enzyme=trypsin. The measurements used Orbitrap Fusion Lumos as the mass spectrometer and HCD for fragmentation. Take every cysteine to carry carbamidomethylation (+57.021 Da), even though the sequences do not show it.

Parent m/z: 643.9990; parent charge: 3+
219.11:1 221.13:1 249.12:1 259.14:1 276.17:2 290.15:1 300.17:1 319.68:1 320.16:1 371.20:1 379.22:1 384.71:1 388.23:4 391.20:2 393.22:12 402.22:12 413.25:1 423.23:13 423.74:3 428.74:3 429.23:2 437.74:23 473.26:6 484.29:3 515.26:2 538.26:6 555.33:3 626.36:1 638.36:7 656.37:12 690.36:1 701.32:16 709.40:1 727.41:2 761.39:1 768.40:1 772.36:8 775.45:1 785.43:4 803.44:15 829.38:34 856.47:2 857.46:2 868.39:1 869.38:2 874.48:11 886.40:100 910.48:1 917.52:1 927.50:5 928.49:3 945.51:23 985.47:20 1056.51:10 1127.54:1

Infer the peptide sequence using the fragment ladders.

The precursor has m/z 643.9990 and charge 3+, which gives a neutral mass of 1928.975 Da.

Series: y; read from: C-terminus; start: water plus a proton (19.018):
y2 276.17: +257.15 = a mass that would fit E + K, or R + T
y3 423.23: +147.06 = F
y4 538.26: +115.03 = D
y5 701.32: +163.06 = Y
y6 772.36: +71.04 = A
y7 829.38: +57.02 = G
y8 886.40: +57.02 = G
y9 985.47: +99.07 = V
y10 1056.51: +71.04 = A
y11 1127.54: +71.03 = A
From: last y ion; to: whole peptide (MH+); difference: 802.44 = an open gap

With a proton (1.007) as the starting point, the b ladder from the N-terminus reads:
b? 300.17: +299.16 = a mass that would fit L/I + W
b? 413.25: +113.08 = L/I
b? 484.29: +71.04 = A
b? 555.33: +71.04 = A
b? 656.37: +101.04 = T
b? 803.44: +147.07 = F
b? 874.48: +71.04 = A
b? 945.51: +71.03 = A

Partial sequence: [299.16]LAATFAAVGGAYDF[257.15]. I and L are not distinguished.

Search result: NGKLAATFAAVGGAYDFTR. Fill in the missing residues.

NGK weighs 299.159, for the gap of 299.16.
TR weighs 257.149, for the gap of 257.15.
Total: 1928.974 Da calculated, 1928.975 Da from the precursor.

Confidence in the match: firm
What each peak is: 219.11 = int(FA), 221.13 = int(TF-CO), 249.12 = int(TF), 259.14 = y2-NH3, 276.17 = y2, 290.15 = int(FAA), 300.17 = b3, 319.68 = b7-H2O++, 320.16 = int(ATF), 391.20 = int(AATF), 393.22 = b8-H2O++, 402.22 = b8++, 413.25 = b4, 423.23 = y3, 428.74 = b9-H2O++, 429.23 = b9-NH3++, 437.74 = b9++, 473.26 = b10++, 484.29 = b5, 538.26 = y4, 555.33 = b6, 638.36 = b7-H2O, 656.37 = b7, 701.32 = y5, 772.36 = y6, 775.45 = a8, 785.43 = b8-H2O, 803.44 = b8, 829.38 = y7, 856.47 = b9-H2O, 868.39 = y8-H2O, 869.38 = y8-NH3, 874.48 = b9, 886.40 = y8, 917.52 = a10, 927.50 = b10-H2O, 928.49 = b10-NH3, 945.51 = b10, 985.47 = y9, 1056.51 = y10, 1127.54 = y11